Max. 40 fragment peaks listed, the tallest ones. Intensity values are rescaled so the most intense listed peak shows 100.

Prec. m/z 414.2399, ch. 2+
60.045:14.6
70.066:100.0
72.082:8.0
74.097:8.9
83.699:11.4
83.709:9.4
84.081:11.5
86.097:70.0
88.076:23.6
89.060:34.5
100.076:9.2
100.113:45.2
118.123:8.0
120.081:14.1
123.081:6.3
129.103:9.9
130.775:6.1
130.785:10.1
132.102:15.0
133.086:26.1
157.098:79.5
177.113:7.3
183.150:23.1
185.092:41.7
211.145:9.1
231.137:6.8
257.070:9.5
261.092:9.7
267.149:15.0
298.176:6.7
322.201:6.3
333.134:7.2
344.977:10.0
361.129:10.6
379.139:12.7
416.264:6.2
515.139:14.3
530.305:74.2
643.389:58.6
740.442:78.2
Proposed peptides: {"SPLNRAGL": "95%"}
Mods: none
Cleavages seen: 5 of 7
Order not shown by the fragments: R5-G7
Assignments: 132.102 [y1] | 416.264 [y4] | 530.305 [y5] | 643.389 [y6] | 322.201 [y6(2+)] | 740.442 [y7] | 185.092 [b2] | 298.176 [b3] | 60.045 [a1] | 157.098 [a2] | 183.150 [int. PL-CO] | 211.145 [int. PL] | 70.066 [P immonium] | 86.097 [L/I immonium]

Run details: Source organism: Homo sapiens. Conditions of this sample: material: leukemic blasts; clinical group: acute myeloid leukemia; extract: MHC class I peptides. No enzymatic digestion preceded the measurement of these peptides. Acquired on Q Exactive HF.